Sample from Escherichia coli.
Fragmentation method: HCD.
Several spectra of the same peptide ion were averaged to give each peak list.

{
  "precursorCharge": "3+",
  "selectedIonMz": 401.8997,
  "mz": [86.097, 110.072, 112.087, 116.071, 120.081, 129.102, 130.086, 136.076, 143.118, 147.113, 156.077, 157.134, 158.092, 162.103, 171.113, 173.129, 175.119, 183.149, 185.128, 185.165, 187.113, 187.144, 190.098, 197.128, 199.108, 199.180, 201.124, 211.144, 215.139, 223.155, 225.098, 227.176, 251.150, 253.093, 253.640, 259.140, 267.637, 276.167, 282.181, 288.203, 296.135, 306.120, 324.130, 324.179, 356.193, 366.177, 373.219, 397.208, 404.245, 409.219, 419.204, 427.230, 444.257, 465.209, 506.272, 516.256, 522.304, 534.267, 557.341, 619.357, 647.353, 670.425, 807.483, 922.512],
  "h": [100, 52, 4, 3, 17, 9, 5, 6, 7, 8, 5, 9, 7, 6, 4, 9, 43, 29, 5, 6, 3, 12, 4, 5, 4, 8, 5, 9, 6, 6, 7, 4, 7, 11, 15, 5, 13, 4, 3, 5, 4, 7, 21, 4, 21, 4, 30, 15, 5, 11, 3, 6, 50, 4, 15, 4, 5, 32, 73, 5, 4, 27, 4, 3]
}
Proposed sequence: PLADHLLAPTR
Match probability: 99%
Formula: C54H90N16O15 | Protein match: Phosphoribosylformylglycinamidine cyclo-ligase (purM, P08178) | Location: 217-227 | Residues the ladder does not order: P1-L2
Ion assignments:
86.097: Imm-L/I
557.341: y5
110.072: Imm-H
444.257: y4
175.119: y1
534.267: b5
373.219: y3
183.149: a2
670.425: y6
356.193: y3-NH3
324.130: internal-ADH
506.272: a5
397.208: b4
267.637: b5++
253.093: internal-DH
211.144: b2
157.134: internal-LA-CO
199.180: internal-LL-CO
225.098: internal-DH-CO
158.092: y1-NH3
251.150: internal-HL
427.230: y4-NH3
223.155: internal-HL-CO
404.245: y7++
185.128: internal-LA
259.140: y2-NH3
619.357: a6
647.353: b6
171.113: internal-PT-CO
227.176: internal-LL
366.177: internal-DHL
199.108: internal-PT
112.087: Imm-R-NH3
807.483: y7
516.256: b5-H2O
324.179: b6++
276.167: y2
282.181: b3
922.512: y8
187.113: y3++